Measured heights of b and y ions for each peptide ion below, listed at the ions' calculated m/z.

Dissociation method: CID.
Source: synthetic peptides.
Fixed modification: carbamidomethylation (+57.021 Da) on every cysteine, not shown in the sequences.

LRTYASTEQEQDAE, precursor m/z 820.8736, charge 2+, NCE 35
270.192 60 b2
334.124 40 y3
371.240 50 b3
397.214 20 b7++
462.183 120 y4
525.764 20 b9++
534.303 210 b4
590.286 10 b10++
591.226 140 y5
605.341 569 b5
654.315 150 b11++
692.373 529 b6
711.828 889 b12++
719.284 270 y6
747.347 999 b13++
764.332 40 y13++
793.420 470 b7
848.327 120 y7
922.463 599 b8
949.375 170 y8
1036.406 340 y9
1050.521 529 b9
1107.444 100 y10
1179.564 539 b10
1270.507 50 y11
1307.623 350 b11
1371.555 90 y12
1422.650 80 b12
1493.687 40 b13

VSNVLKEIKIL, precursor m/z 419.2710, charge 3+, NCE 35
132.102 10 y1
187.108 50 b2
245.186 30 y2
301.151 20 b3
372.255 70 y6++
373.281 40 y3
400.219 30 b4
428.797 30 y7++
478.331 30 y8++
486.365 30 y4
506.314 20 b9++
513.303 100 b5
535.353 350 y9++
562.856 100 b10++
578.869 999 y10++
615.408 40 y5
743.503 10 y6

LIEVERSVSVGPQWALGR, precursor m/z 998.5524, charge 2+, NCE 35
345.224 40 y3
356.218 40 b3
416.262 60 y4
455.286 40 b4
492.275 10 y9++
507.285 20 b9++
535.791 30 y10++
556.819 30 b10++
584.329 40 b5
585.325 40 y11++
602.341 90 y5
628.841 10 y12++
697.886 80 b13++
706.891 999 y13++
730.399 40 y6
740.430 240 b6
771.413 80 y14++
790.925 80 b14++
820.947 599 y15++
826.444 40 b15++
827.452 330 y7
882.986 50 b16++
884.474 849 y8
885.468 330 y16++
911.497 30 b17++
926.531 280 b8
942.010 110 y17++
983.542 410 y9
1013.563 120 b9
1070.574 559 y10
1112.631 430 b10
1169.643 500 y11
1256.675 599 y12
1266.705 20 b12
1394.764 180 b13
1412.776 30 y13
1580.843 100 b14
1651.880 100 b15
1764.964 20 b16
1769.929 10 y16
1821.986 110 b17

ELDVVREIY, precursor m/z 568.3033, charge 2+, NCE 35
182.081 565 y1
243.134 87 b2
295.165 76 y2
340.192 109 y5++
356.703 11 b6++
358.161 76 b3
389.727 11 y6++
421.224 87 b7++
424.208 22 y3
447.240 11 y7++
457.229 141 b4
477.766 782 b8++
556.298 119 b5
580.309 521 y4
679.377 782 y5
712.399 76 b6
778.446 130 y6
841.441 293 b7
893.473 337 y7
954.525 999 b8

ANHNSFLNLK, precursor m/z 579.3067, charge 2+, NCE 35
260.197 50 y2
323.146 50 b3
374.240 60 y3
437.189 50 b4
449.712 20 b8++
487.324 999 y4
506.254 20 b9++
524.221 20 b5
543.788 70 y9++
634.392 40 y5
671.290 40 b6
721.424 130 y6
784.374 50 b7
835.467 200 y7
898.417 40 b8
972.526 60 y8
1011.501 70 b9

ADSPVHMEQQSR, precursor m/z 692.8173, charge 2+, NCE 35
262.151 10 y2
390.210 10 y3
458.209 180 y7++
470.225 20 b5
507.743 30 y8++
518.268 50 y4
556.269 200 y9++
599.785 999 y10++
607.283 60 b6
647.311 110 y5
657.299 10 y11++
738.324 40 b7
778.351 170 y6
867.367 30 b8
915.410 170 y7
995.425 10 b9
1014.479 20 y8
1111.531 20 y9